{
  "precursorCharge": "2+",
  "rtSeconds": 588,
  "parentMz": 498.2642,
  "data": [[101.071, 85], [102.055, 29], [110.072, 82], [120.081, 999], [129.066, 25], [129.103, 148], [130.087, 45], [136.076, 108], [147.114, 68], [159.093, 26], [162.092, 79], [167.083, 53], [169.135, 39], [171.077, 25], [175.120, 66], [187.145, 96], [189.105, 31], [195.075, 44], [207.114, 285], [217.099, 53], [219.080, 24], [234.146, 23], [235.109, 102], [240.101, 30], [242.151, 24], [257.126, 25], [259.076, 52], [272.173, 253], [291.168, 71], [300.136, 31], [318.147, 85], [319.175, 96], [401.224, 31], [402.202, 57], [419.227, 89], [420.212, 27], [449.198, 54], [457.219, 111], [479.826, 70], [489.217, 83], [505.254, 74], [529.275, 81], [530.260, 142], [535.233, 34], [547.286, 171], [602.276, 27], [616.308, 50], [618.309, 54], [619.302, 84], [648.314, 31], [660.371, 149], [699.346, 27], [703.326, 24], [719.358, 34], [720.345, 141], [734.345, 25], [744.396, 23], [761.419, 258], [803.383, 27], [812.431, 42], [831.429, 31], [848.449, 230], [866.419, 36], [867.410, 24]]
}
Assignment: KFVDETTR (0.95)
PTMs: none; Elemental formula: C43H70N12O15; Calculated monoisotopic mass: 994.5084 Da; Matched intensity: 27%; Backbone bonds with an ion: 4 of 7; Measured neutral mass: 994.514 Da
Fragment assignments: imm(E) 102.06 | imm(F) 120.08 | y1 175.12 | b7-18^2 402.20 | b5-17 602.28 | b5 619.30 | b6-17 703.33 | b6 720.35 | b7-18 803.38 | y7 867.41

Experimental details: Species: Saccharomyces cerevisiae. Sample details: material: mitochondria; genotype: wild type; method: Orbitrap Exploris 480, DDA positive mode. Digestion protease: trypsin. Precursors were fragmented using HCD.